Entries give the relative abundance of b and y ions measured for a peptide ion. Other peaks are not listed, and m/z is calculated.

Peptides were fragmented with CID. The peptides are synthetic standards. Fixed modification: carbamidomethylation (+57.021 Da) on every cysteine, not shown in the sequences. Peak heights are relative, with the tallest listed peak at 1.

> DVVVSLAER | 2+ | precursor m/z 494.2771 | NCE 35
175.12/0.04 y1
215.10/0.60 b2
304.16/0.19 y2
314.17/0.67 b3
375.20/0.34 y3
387.23/0.33 y7²⁺
413.24/0.66 b4
488.28/0.17 y4
500.27/0.02 b5
575.31/0.98 y5
613.36/0.10 b6
674.38/1.00 y6
684.39/0.12 b7
773.45/1.00 y7
813.44/0.04 b8

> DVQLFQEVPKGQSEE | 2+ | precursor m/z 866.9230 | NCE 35
343.16/0.04 b3
364.14/0.03 y3
456.25/0.05 b4
549.22/0.02 y5
603.31/0.09 b5
677.31/0.04 y6
685.36/0.02 b12²⁺
728.88/0.02 b13²⁺
731.37/0.05 b6
759.88/0.09 y13²⁺
774.36/1.00 y7
793.40/0.16 b14²⁺
809.41/0.02 y14²⁺
873.43/0.06 y8
959.48/0.63 b8
1002.47/0.09 y9
1056.54/0.02 b9
1130.53/0.10 y10
1277.60/0.07 y11
1369.71/0.10 b12
1390.68/0.03 y12
1456.74/0.03 b13

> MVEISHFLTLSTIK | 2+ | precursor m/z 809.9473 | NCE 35
231.12/0.03 b2
260.20/0.03 y2
360.16/0.24 b3
361.24/0.08 y3
448.28/0.15 y4
473.24/0.06 b4
529.77/0.02 b9²⁺
530.31/0.11 y9²⁺
560.27/0.07 b5
561.36/0.10 y5
573.83/0.07 y10²⁺
586.31/0.04 b10²⁺
630.37/0.24 y11²⁺
662.41/0.31 y6
680.35/0.04 b12²⁺
694.89/0.53 y12²⁺
697.33/0.13 b6
736.89/0.01 b13²⁺
744.43/0.17 y13²⁺
775.49/0.37 y7
844.40/0.17 b7
922.56/0.55 y8
957.49/0.22 b8
1058.53/0.13 b9
1059.62/0.61 y9
1146.65/1.00 y10
1171.62/0.13 b10
1258.65/0.06 b11
1259.74/0.25 y11
1359.70/0.03 b12
1388.78/0.16 y12
1472.78/0.04 b13

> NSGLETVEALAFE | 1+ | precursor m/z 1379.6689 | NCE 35
602.28/0.02 b6
679.33/0.04 y6
701.35/0.04 b7
778.40/0.02 y7
830.39/0.06 b8
879.45/0.02 y8
901.43/0.15 b9
1014.51/0.52 b10
1085.55/1.00 b11
1232.62/0.97 b12

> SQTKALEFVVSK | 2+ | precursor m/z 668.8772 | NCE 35
216.10/0.17 b2
234.14/0.18 y2
315.18/0.01 b6²⁺
317.15/0.11 b3
333.21/0.17 y3
432.28/0.10 y4
445.24/0.04 b4
453.24/0.02 b8²⁺
502.77/0.04 b9²⁺
510.81/0.09 y9²⁺
516.28/0.48 b5
552.31/0.12 b10²⁺
561.33/0.46 y10²⁺
579.35/0.27 y5
595.82/0.03 b11²⁺
625.36/0.04 y11²⁺
629.36/0.11 b6
708.39/0.26 y6
758.40/0.15 b7
821.48/0.53 y7
892.51/1.00 y8
905.47/0.11 b8
1004.54/0.24 b9
1020.61/0.31 y9
1103.61/0.32 b10
1121.66/0.42 y10
1190.64/0.08 b11

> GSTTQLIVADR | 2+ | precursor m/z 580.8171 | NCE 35
175.12/0.05 y1
290.15/0.18 y2
343.71/0.02 y6²⁺
347.16/0.03 b4
361.18/0.53 y3
407.74/0.02 y7²⁺
458.27/0.09 y8²⁺
460.25/1.00 y4
475.21/0.11 b5
508.79/0.13 y9²⁺
552.31/0.16 y10²⁺
573.34/0.37 y5
588.30/0.07 b6
686.42/0.44 y6
701.38/0.47 b7
800.45/0.41 b8
814.48/0.26 y7
871.49/0.19 b9
915.53/0.09 y8
986.52/0.08 b10
1016.57/0.02 y9

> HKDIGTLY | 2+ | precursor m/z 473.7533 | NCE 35
182.08/0.39 y1
266.16/0.04 b2
295.17/0.43 y2
381.19/0.07 b3
383.22/1.00 b7²⁺
453.23/0.07 y4
494.27/0.21 b4
551.29/0.14 b5
652.34/0.54 b6
765.43/0.54 b7
809.44/0.11 y7